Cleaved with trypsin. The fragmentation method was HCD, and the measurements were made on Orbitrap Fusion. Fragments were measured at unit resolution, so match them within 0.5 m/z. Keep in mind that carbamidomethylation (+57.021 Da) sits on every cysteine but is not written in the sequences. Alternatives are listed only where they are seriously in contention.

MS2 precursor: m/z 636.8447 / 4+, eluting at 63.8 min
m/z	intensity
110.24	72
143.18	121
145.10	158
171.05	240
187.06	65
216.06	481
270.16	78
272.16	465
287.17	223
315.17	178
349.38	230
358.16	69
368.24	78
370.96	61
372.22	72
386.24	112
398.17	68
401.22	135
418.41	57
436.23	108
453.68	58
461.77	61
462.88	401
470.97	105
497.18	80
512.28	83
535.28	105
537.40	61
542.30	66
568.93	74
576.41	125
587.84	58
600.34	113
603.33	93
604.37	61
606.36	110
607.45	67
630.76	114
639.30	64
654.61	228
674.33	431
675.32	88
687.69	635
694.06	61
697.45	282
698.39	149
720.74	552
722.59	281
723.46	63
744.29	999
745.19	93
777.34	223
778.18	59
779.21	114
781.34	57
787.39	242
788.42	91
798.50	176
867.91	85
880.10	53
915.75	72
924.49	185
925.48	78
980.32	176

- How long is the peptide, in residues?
  The peptide has 26 residues.

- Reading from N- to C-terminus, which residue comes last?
  Arginine, i.e. R.

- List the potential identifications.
  - SGAVAVVARPGVTVEGAVHIASDEPR [secure, 99%]

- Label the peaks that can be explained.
  272.16 -> y2+, 401.22 -> y3+, 603.33 -> y5+, 674.33 -> y6+, 787.39 -> y7+, 924.49 -> y8+, 462.88 -> y8++, 512.28 -> y9++, 576.41 -> y11++, 867.91 -> y17++, 630.76 -> y18+++, 654.61 -> y19+++, 687.69 -> y20+++, 720.74 -> y21+++, 744.29 -> y22+++, 777.34 -> y23+++, 145.10 -> b2+, 216.06 -> b3+, 315.17 -> b4+, 386.24 -> b5+, 697.45 -> b15++, 368.24 -> b5-H2O+, 287.17 -> a4+, 358.16 -> a5+, 675.32 -> y6+ 13C, 788.42 -> y7+ 13C, 925.48 -> y8+ 13C

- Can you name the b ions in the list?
  b2, b3, b4, b5 and b15.

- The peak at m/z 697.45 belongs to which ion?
  Identity of m/z 697.45: b15++ - the first 15 residues (SGAVAVVARPGVTVE), charge 2+.

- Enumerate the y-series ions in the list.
  y2, y3, y5, y6, y7, y8, y9, y11, y17, y18, y19, y20, y21, y22 and y23.